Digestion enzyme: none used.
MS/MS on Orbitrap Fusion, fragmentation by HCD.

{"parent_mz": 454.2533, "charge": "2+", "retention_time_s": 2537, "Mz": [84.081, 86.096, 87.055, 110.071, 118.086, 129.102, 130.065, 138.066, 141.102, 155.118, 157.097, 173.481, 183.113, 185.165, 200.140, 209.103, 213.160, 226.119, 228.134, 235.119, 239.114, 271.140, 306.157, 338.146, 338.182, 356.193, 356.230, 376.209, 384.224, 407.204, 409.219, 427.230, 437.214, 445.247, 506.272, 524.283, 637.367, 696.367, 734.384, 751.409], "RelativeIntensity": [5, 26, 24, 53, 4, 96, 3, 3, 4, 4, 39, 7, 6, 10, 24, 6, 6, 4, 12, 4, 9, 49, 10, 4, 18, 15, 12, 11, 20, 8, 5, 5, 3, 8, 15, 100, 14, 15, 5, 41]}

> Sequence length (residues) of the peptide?
Peptide length = 9 residues.

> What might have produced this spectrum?
GVNLPAHTV
Reliability: 99%

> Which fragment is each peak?
86.096 immonium L/I
87.055 immonium N
110.071 immonium H
118.086 y1
129.102 a2
157.097 b2
200.140 NL-CO internal
209.103 AH internal
228.134 NL internal
239.114 HT internal
271.140 b3
306.157 PAH internal
338.182 y3-H2O
356.193 y3
356.230 a4
376.209 y7²⁺
384.224 b4
407.204 PAHT internal
409.219 y4-H2O
427.230 y4
445.247 p-H2O²⁺
506.272 y5-H2O
524.283 y5
637.367 y6
734.384 y7-NH3
751.409 y7